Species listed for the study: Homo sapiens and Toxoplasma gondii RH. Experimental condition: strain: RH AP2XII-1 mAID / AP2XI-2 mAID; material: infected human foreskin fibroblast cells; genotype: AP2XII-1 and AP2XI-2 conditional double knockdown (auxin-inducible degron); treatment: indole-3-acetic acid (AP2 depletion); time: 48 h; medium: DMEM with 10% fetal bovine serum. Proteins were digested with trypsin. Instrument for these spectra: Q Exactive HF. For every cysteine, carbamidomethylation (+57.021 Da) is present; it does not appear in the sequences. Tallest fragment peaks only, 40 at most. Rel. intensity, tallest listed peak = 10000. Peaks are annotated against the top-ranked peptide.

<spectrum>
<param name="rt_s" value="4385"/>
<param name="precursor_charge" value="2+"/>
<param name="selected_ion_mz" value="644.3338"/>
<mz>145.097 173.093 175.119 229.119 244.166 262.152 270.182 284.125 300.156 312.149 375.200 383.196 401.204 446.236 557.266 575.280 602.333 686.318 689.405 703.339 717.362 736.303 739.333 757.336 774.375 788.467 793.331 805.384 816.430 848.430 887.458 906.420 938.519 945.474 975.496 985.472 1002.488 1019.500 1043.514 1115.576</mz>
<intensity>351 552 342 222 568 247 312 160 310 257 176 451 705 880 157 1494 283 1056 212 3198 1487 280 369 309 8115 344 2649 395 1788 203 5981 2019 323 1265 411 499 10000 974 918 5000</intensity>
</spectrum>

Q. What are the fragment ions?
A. 1002.488 is y9; 774.375 is y7; 887.458 is y8; 1115.576 is y10; 703.339 is y6; 575.280 is y5; 686.318 is y6-NH3; 446.236 is y4; 401.204 is b4; 173.093 is b2; 383.196 is b4-H2O; 145.097 is a2; 175.119 is y1; 300.156 is int. ALD; 229.119 is int. LD; 375.200 is y3; 557.266 is y5-H2O

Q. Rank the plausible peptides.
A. TALDLAQEAAER [0.99]